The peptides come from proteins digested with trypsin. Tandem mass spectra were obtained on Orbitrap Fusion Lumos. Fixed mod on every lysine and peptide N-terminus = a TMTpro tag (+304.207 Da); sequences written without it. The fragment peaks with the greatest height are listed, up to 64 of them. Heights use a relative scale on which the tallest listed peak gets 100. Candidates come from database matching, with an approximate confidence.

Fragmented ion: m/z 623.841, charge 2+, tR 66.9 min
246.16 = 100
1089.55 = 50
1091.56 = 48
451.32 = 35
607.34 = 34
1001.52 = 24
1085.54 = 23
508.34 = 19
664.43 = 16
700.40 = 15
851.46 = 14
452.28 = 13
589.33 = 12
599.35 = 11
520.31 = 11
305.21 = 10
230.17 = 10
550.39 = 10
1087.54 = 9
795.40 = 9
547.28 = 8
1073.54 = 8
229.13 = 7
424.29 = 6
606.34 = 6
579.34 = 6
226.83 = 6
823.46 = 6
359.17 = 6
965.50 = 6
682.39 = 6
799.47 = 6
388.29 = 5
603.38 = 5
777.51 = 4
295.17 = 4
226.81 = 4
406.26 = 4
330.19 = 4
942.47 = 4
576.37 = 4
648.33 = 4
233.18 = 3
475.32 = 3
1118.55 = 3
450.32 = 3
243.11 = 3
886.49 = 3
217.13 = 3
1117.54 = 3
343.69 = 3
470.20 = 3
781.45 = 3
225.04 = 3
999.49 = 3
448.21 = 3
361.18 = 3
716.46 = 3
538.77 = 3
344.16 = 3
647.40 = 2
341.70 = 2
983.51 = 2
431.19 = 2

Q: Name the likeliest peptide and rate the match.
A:
  FFTVSDAR - 0.99

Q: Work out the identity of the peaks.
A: 246.16 (y2+); 361.18 (y3+); 448.21 (y4+); 547.28 (y5+); 648.33 (y6+); 795.40 (y7+); 452.28 (b1+); 599.35 (b2+); 700.40 (b3+); 799.47 (b4+); 886.49 (b5+); 1001.52 (b6+); 229.13 (y2-NH3+); 344.16 (y3-NH3+); 431.19 (y4-NH3+); 682.39 (b3-H2O+); 781.45 (b4-H2O+); 983.51 (b6-H2O+); 424.29 (a1+); 305.21 (tag ion)
Another precursor seems to contribute: TNSPFNQLNVK, charge 3, m/z 624.03; its peaks: 451.32 (y1+); 520.31 (b2+); 550.39 (y2+); 607.34 (b3+); 664.43 (y3+); 777.51 (y4+); 851.46 (b5+); 965.50 (b6+)